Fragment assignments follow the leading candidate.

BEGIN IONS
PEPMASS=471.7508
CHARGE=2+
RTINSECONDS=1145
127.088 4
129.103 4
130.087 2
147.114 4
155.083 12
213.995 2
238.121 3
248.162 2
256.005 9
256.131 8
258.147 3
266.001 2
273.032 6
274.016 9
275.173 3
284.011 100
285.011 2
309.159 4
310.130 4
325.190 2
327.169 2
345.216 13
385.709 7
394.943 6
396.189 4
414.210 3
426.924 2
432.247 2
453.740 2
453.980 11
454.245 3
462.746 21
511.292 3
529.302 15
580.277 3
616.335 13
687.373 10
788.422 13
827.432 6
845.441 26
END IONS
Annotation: 147.11 = y1+ +K; 248.16 = y2+ +T; 345.22 = y3+ +P; 432.25 = y4+ +S; 529.30 = y5+ +P; 616.34 = y6+ +S; 687.37 = y7+ +A; 788.42 = y8+ +T; 845.44 = y9+ +G; 155.08 = b2+ +PG; 256.13 = b3+ +T; 327.17 = b4+ +A; 129.10 = y1-H2O+; 130.09 = y1-NH3+; 511.29 = y5-H2O+; 385.71 = y8-H2O++; 827.43 = y9-H2O+; 238.12 = b3-H2O+; 309.16 = b4-H2O+; 396.19 = b5-H2O+; 580.28 = b7-H2O+; 127.09 = a2+; 462.75 = parent-H2O++
Assignment: PGTASPSPTK
Confidence: 99%
Modified residues: none; Monoisotopic mass: 941.4818 Da; Mass error: +5.6 ppm; Share of listed intensity explained: 52%; Backbone bonds with an ion: 9 of 9; From protein: BTB/POZ domain-containing protein KCTD3 (KCTD3, Q9Y597); Position in protein: 787-796; Protein's organism: Homo sapiens; Measured neutral mass: 941.487 Da; Order not shown by the fragments: none

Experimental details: Species sampled: Homo sapiens. Fragmented by HCD.